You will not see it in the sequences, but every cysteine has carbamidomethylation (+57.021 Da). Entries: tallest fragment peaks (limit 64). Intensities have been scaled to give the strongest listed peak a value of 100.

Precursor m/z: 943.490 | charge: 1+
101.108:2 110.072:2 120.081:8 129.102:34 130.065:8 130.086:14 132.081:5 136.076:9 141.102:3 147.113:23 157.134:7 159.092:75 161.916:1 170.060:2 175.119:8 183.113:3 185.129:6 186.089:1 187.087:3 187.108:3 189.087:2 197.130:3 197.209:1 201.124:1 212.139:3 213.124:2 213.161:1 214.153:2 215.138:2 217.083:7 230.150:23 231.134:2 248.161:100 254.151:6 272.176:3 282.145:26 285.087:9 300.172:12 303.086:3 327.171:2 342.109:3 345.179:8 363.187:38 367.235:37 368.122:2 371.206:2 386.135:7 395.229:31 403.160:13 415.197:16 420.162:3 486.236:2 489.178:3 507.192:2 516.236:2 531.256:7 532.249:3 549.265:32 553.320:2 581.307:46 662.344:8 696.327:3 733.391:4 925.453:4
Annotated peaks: 147.113 is y_1 | 248.161 is y_2 | 363.187 is y_3 | 549.265 is y_4 | 662.344 is y_5 | 733.391 is y_6 | 282.145 is b_3 | 395.229 is b_4 | 581.307 is b_5 | 129.102 is y_1-H2O | 230.150 is y_2-H2O | 345.179 is y_3-H2O | 531.256 is y_4-H2O | 183.113 is a_2 | 254.151 is a_3 | 367.235 is a_4 | 157.134 is AL-CO internal | 185.129 is AL internal | 189.087 is DT-CO internal | 217.083 is DT internal | 272.176 is LW-CO internal | 300.172 is LW internal | 371.206 is ALW internal | 403.160 is WDT internal | 415.197 is LWD internal | 486.236 is ALWD internal | 101.108 is Imm-K | 159.092 is Imm-W
Peptide: (-17.03)-QVALWDTK
Confidence in the match: almost certain
Elemental formula: C44H66N10O13 | Calculated mass: 942.4811 Da | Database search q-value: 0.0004 | Protein's organism: Mus musculus

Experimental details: This sample is of Mus musculus origin. Proteolysis was carried out with trypsin. Instrument = Q Exactive HF.